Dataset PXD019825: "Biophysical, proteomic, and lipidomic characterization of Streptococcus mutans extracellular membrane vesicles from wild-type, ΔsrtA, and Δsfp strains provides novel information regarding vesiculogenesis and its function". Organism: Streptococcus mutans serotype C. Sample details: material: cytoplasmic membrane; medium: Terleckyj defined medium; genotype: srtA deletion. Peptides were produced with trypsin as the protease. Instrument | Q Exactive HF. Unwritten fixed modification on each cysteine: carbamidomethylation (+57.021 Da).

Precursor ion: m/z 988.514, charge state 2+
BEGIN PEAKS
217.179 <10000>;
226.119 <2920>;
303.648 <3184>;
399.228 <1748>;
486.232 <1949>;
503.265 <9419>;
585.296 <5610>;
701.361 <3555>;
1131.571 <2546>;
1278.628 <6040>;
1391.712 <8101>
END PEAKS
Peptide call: ADGNKVIFTLESPTPQMK
Match confidence: 0.90
Lower-ranked matches: none
Modifications: none | Chemical formula: C87H142N22O28S | Share of listed intensity explained: 73% | From protein: Peptide ABC transporter substrate-binding protein (IGS65_006550, A0AAX1K1D8) | Species: Streptococcus mutans | Order taken from the database: A1-K5, T9-S12, P13-T14, P15-K18
Annotation: 503.265: y4 | 701.361: y6 | 1131.571: y10 | 1278.628: y11 | 1391.712: y12 | 486.232: b5 | 585.296: b6 | 226.119: PQ internal